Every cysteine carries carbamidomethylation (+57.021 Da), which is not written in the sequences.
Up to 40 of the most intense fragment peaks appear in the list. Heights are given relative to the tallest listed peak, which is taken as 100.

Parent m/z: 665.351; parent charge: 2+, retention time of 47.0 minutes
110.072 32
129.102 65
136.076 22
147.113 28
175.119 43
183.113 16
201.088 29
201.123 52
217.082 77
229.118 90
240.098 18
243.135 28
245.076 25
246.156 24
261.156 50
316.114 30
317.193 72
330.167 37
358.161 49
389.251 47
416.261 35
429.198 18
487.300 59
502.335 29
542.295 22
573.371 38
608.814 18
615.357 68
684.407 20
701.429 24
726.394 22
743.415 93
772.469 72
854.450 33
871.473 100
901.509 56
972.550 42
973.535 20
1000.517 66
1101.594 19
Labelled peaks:
m/z 129.102: y1-H2O
m/z 147.113: y1
m/z 201.088: internal EA
m/z 201.123: a2
m/z 229.118: b2
m/z 245.076: internal DE
m/z 261.156: y3
m/z 316.114: internal DEA
m/z 330.167: a3
m/z 358.161: b3
m/z 389.251: y4
m/z 429.198: b4
m/z 502.335: y5
m/z 542.295: y11-H2O++
m/z 573.371: y6
m/z 608.814: y12++
m/z 684.407: y7-NH3
m/z 701.429: y7
m/z 772.469: y8
m/z 901.509: y9
m/z 972.550: y10
m/z 1101.594: y11
Candidate sequences: {"LDEAEAQALKGGK": "99%"}
Chemical formula: C56H96N16O21; Bonds covered: 11 of 12; Residues whose order the peaks leave open: none
Probably mixed in: TDLEQQQAVAAR, charge 2, m/z 665.34; its peaks: y1 175.119, b2 217.082, y2 246.156, y3 317.193, y4 416.261, y5 487.300, y6 615.357, y7 743.415, y8 871.473, y9 1000.517

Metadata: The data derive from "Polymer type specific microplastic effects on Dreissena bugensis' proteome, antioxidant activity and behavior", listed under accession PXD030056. Taxon: Dreissena rostriformis bugensis. Proteolytic enzyme: trypsin. Mass spectrometer used: Q Exactive HF-X.